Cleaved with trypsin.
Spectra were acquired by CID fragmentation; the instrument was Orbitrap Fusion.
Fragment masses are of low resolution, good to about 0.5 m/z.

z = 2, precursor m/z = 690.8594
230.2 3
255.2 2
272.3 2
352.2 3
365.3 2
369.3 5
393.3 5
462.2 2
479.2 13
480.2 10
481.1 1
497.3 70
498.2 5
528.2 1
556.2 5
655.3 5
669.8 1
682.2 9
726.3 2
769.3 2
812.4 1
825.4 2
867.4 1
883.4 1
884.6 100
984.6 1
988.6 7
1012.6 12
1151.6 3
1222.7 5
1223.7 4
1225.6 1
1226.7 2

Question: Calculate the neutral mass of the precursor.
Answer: Take the m/z, subtract 1.00728, multiply what remains by 2, and you get 1379.704 Da.

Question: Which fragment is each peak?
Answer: 272.3 = y2, 352.2 = y3-NH3, 365.3 = a1, 369.3 = y3, 393.3 = b1, 479.2 = y4-H2O, 497.3 = y4, 498.2 = y4 13C, 556.2 = b2, 655.3 = b3, 682.2 = precursor-H2O++, 726.3 = y6, 769.3 = b4, 825.4 = y7, 867.4 = b5-NH3, 884.6 = b5, 988.6 = y8, 1012.6 = b6

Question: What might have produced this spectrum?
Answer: (tmt)-YYVNDQPPR
Confidence in the match: almost certain, 99%
Lower-ranked matches: n/a

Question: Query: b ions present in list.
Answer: b1, b2, b3, b4, b5 and b6.

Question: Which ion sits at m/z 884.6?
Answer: That peak, m/z 884.6, is b5: the first 5 residues (YYVND), charge 1+.